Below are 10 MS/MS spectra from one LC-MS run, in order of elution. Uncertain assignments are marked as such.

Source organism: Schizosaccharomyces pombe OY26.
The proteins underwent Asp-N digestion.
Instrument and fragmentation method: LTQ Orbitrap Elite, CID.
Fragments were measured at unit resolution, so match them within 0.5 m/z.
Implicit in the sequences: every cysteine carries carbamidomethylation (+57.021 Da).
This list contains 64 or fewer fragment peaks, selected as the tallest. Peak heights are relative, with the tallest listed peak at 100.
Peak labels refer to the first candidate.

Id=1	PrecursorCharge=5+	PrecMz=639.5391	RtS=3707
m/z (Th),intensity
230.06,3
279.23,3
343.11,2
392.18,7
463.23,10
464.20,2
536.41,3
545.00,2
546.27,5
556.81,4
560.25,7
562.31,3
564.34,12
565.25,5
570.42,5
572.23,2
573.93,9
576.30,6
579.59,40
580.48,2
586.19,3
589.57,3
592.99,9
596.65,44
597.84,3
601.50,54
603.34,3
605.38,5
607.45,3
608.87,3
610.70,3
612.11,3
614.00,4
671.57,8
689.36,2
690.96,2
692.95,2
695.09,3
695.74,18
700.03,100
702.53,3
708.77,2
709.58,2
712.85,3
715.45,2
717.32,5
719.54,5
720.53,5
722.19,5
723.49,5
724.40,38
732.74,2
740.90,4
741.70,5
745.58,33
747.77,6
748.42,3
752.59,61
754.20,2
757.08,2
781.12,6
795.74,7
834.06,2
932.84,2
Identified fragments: none made
Best hit: unidentified

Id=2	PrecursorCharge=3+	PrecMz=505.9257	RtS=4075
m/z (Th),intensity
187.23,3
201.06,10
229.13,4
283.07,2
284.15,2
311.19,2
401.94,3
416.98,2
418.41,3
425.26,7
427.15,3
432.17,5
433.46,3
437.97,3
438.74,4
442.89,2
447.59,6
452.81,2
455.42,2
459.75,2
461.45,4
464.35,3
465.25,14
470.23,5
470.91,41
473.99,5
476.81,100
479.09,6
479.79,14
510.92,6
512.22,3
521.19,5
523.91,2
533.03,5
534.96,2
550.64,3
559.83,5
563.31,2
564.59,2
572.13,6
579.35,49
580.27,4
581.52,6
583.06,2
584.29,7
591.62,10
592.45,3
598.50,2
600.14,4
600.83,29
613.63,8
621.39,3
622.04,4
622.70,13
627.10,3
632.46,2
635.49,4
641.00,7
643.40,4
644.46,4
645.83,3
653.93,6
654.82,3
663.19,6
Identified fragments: none made
Best hit: unidentified

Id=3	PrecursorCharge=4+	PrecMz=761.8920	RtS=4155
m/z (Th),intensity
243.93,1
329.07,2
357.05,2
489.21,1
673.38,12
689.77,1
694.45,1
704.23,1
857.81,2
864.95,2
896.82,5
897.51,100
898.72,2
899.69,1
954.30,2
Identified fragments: y(14)^2 = 897.51
Best hit: DPNTDINQVPREPYRLLKEFEWATI (confidence 60%)

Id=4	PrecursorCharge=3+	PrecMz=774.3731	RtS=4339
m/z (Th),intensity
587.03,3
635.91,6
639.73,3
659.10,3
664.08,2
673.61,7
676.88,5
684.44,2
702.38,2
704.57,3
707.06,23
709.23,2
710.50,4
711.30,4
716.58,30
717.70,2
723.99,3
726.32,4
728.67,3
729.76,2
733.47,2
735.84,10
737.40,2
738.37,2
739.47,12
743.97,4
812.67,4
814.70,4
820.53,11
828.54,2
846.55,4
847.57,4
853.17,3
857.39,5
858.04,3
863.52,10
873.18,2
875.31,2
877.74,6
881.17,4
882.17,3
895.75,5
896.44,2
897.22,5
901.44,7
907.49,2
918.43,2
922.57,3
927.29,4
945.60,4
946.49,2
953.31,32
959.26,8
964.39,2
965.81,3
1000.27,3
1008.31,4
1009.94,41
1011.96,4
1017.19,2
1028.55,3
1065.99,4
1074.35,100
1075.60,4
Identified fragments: y(15)^2 = 863.52; b(16)^2 = 953.31; b(17)^2 +I = 1009.94; b(18)^2 +E = 1074.35; b(18)^3 = 716.58
Best hit: DDYDSSIPKHREIAYNIEVG (confidence 65%)

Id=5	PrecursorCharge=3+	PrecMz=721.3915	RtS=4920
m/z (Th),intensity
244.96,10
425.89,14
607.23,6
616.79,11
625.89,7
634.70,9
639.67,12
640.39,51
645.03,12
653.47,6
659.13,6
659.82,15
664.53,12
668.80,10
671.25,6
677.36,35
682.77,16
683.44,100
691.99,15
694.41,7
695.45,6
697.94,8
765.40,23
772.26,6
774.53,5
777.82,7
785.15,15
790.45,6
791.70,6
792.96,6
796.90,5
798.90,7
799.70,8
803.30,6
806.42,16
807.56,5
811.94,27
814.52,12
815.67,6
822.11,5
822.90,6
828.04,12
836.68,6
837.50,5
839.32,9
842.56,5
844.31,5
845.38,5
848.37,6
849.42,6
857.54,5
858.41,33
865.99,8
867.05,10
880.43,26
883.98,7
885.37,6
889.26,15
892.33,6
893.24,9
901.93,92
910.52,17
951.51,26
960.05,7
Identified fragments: y(6) = 694.41; y(7)^2 +R = 425.89; y(11)^2 = 645.03; y(14)^2 +VTR = 822.90; y(17)^3 +VSS = 640.39; y(18)^3 +E = 683.44; b(2) +DE = 244.96; b(18)^3 = 691.99; y(6)-17 or y(18)-18^3 = 677.36
Best hit: DEVSSVTRLPVERLRFSTA (confidence 50%)

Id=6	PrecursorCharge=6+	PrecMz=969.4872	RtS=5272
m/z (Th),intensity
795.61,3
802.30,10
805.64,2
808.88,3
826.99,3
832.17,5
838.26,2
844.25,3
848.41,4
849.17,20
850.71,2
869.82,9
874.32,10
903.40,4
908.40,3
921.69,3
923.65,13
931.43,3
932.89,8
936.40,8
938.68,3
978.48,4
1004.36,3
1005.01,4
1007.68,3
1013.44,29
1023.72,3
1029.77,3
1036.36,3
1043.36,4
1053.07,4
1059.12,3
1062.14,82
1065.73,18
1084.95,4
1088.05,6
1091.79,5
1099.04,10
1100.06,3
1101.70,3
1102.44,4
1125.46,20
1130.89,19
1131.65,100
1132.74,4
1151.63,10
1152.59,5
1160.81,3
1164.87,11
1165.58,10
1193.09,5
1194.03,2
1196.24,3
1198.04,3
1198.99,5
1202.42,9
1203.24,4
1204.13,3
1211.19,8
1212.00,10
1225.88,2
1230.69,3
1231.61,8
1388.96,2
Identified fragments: none made
Best hit: unassigned

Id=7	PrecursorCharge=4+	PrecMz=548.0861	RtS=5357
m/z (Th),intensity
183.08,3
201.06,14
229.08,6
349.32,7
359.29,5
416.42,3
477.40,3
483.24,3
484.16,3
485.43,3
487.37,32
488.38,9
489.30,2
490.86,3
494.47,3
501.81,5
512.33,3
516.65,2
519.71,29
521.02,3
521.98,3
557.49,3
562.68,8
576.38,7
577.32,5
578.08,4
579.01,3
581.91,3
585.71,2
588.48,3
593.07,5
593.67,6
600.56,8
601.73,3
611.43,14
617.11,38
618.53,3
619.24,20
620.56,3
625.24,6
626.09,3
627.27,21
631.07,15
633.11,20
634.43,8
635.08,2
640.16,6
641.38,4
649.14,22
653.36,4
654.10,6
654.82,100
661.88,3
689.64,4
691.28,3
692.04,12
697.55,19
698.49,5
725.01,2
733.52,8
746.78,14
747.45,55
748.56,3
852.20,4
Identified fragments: y(3) +IRA = 359.29; y(4) +K = 487.37; y(5) +I = 600.56; y(6) +P = 697.55; y(16)^3 = 617.11; y(17)^3 +L = 654.82; b(13)^2 = 746.78; a(2) = 201.06; y(4) M+1 = 488.38; y(5) M+1 = 601.73; y(6) M+1 = 698.49
Best hit: DLLAQISRRLTPQPIKIRA (confidence 98%)

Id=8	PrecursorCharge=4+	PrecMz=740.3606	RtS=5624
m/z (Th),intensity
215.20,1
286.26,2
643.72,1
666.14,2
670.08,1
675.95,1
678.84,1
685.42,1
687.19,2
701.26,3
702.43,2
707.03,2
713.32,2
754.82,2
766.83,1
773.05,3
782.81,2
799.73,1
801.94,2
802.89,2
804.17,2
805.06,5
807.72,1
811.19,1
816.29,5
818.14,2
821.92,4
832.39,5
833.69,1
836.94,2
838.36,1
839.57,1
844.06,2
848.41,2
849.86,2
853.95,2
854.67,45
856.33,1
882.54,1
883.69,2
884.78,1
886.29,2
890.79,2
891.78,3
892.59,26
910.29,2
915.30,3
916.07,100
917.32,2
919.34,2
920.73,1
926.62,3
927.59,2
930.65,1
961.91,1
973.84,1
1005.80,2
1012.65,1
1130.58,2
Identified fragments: none made
Best hit: no peptide assigned

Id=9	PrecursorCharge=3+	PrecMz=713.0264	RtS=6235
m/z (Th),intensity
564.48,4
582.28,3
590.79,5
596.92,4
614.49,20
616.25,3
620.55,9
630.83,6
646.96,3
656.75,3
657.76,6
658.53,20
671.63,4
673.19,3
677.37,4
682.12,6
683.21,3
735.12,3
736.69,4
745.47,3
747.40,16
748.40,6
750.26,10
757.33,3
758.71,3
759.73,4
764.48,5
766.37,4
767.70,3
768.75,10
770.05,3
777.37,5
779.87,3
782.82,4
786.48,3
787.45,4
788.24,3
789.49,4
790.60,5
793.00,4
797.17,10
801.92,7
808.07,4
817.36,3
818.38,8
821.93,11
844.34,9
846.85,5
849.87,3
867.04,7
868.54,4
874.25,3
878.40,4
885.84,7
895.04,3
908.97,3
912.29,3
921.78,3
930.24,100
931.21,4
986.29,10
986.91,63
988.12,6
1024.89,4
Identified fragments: y(7) = 747.40; y(8) +M = 878.40; b(7) = 777.37; b(15)^2 = 844.34; b(17)^2 +TA = 930.24; b(17)^3 = 620.55; b(18)^2 +I = 986.91; y(7) M+1 = 748.40
Best hit: DSKEFGIVYGYMPAKTAIF (confidence 85%)

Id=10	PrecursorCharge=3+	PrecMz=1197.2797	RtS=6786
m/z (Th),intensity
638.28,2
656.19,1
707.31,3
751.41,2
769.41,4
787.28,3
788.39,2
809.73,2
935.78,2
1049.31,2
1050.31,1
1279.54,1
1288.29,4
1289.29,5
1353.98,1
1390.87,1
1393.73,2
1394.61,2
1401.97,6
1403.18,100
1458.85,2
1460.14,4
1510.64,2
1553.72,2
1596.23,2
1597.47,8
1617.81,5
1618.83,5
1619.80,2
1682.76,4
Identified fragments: y(14) = 1617.81; y(19)^2 = 1049.31; y(30)^2 = 1596.23; b(8) = 787.28; b(8)-18 = 769.41; b(8) M+1 = 788.39; y(14) M+1 = 1618.83
Best hit: DPSVSSTIPPAQELAPAPVDPSVHKWFYISGSPL (confidence 60%)